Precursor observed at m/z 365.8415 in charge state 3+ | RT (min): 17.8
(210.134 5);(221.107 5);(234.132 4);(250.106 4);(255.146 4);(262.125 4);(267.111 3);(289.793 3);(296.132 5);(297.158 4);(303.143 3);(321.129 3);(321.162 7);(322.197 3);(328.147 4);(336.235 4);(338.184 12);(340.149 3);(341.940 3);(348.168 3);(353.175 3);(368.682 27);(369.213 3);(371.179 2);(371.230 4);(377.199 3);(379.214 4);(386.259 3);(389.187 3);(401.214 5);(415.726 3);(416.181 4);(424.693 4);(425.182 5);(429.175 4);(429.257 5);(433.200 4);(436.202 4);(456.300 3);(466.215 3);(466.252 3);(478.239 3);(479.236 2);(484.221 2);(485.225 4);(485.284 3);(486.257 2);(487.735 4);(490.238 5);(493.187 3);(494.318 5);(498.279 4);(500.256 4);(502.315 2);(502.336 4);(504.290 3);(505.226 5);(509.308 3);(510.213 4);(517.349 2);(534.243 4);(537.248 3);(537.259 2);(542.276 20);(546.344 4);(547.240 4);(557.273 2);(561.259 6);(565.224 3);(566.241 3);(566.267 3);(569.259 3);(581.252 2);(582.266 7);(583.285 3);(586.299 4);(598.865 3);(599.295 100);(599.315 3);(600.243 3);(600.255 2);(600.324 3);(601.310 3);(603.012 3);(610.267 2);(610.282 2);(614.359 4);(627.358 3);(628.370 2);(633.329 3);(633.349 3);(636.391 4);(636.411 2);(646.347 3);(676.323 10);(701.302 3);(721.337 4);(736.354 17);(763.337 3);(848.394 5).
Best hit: MVEHGGFYR, probability 0.99
Chemical formula: C49H70N14O13S | Calculated monoisotopic mass: 1094.4967 Da | Mass error: +5.4 ppm | Intensity explained: 38% | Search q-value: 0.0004 | Observed mass: 1094.503 Da | Termini: one end was not made by the enzyme | Residues whose order the peaks leave open: M1-V2, G6-F7, Y8-R9
What each peak is:
m/z 338.184: y2
m/z 542.276: y4
m/z 599.295: y5
m/z 736.354: y6
m/z 368.682: y6(2+)
m/z 433.200: y7(2+)
m/z 582.266: y5-17
m/z 424.693: y7-17(2+)
m/z 425.182: internal GGFY

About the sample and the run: Sample source (organism): Homo sapiens. Peptides were generated by digestion with trypsin. The instrument was timsTOF Pro.